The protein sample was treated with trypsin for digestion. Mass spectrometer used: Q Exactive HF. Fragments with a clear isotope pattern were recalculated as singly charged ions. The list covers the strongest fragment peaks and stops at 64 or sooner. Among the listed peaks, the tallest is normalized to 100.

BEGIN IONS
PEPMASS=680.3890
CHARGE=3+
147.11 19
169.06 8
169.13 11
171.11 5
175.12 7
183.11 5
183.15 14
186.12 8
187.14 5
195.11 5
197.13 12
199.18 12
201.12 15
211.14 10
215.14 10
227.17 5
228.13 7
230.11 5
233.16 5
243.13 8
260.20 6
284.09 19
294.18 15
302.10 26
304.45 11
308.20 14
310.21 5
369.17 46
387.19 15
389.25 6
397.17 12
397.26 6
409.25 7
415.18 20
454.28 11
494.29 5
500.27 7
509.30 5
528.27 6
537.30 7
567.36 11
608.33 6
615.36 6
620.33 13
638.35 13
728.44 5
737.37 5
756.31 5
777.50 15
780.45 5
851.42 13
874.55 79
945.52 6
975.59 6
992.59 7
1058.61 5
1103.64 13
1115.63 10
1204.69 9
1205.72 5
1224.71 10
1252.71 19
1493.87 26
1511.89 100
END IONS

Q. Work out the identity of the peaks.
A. 147.11 = y1 | 260.20 = y2 | 397.26 = y3 | 454.28 = y4 | 567.36 = y5 | 777.50 = y7 | 389.25 = y7++ | 874.55 = y8 | 975.59 = y9 | 1204.69 = y12 | 1511.89 = y15 | 302.10 = b3 | 415.18 = b4 | 528.27 = b5 | 1493.87 = y15-H2O | 169.06 = b2-H2O | 284.09 = b3-H2O | 397.17 = b4-H2O | 387.19 = a4 | 500.27 = a5 | 171.11 = internal-IG | 183.15 = internal-IP-CO | 187.14 = internal-LT-CO | 195.11 = internal-PP | 197.13 = internal-LT-H2O | 199.18 = internal-II-CO | 211.14 = internal-IP | 215.14 = internal-LT | 227.17 = internal-II | 230.11 = internal-TGA | 409.25 = internal-PPLT | 537.30 = internal-PPLTGA | 615.36 = internal-PPLIGH

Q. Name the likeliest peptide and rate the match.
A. EGDIIPPLTGATPPLIGHLK
Match probability: 99%

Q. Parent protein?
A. TP53-binding protein 1 (TP53BP1, Q12888), residues 911 to 930.

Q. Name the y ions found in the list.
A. y1, y2, y3, y4, y5, y7, y8, y9, y12 and y15.

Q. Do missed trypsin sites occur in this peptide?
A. None present.